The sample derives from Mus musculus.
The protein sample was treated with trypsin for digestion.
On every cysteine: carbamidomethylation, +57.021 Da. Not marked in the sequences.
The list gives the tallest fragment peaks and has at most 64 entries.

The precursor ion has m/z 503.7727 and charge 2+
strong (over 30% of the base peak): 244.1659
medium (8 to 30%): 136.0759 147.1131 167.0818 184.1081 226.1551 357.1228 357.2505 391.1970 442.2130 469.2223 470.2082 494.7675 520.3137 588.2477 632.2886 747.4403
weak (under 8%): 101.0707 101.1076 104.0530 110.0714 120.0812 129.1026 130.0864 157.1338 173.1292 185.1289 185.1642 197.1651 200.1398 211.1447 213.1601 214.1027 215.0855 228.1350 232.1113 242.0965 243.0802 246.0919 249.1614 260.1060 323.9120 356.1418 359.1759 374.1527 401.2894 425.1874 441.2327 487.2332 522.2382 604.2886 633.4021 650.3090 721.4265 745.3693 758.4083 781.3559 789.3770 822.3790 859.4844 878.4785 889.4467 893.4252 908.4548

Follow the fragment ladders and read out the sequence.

The neutral mass of the precursor (m/z 503.7727, 2+) is 1005.531 Da.

With water plus a proton (19.018) as the starting point, the y ladder from the C-terminus reads:
y1 147.1131: +128.0953 = K
y2 244.1659: +97.0528 = P
y3 357.2505: +113.0846 = L/I
y4 520.3137: +163.0632 = Y
y5 633.4021: +113.0884 = L/I
y6 747.4403: +114.0382 = N
y7 878.4785: +131.0382 = M
MH+ - last y ion: 128.06 = Q

b ions: N-terminus first, starting mass one proton (1.007):
b2 260.1060: +259.0987 = perhaps C(+57.02) + V, or M + Q (order unknown)
b3 374.1527: +114.0467 = N
b4 487.2332: +113.0805 = L/I

Matched to QMNLYIPK, 1005.532 Da calc. The steps do not tell L from I, so the letters chosen there are not shown by the ladders.

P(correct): 99%
Annotated peaks: 147.11: y1, 244.17: y2, 357.25: y3, 520.31: y4, 633.40: y5, 747.44: y6, 878.48: y7, 260.11: b2, 374.15: b3, 487.23: b4, 129.10: y1-H2O, 130.09: y1-NH3, 226.16: y2-H2O, 242.10: b2-H2O, 243.08: b2-NH3, 356.14: b3-H2O, 357.12: b3-NH3, 469.22: b4-H2O, 470.21: b4-NH3, 632.29: b5-H2O, 745.37: b6-H2O, 101.07: a1, 232.11: a2, 494.77: p-H2O^2, 200.14: int. NL-CO, 211.14: int. IP, 228.14: int. NL, 246.09: int. MN, 359.18: int. MNL, 391.20: int. NLY, 522.24: int. MNLY, 101.11: immonium K, 104.05: immonium M, 136.08: immonium Y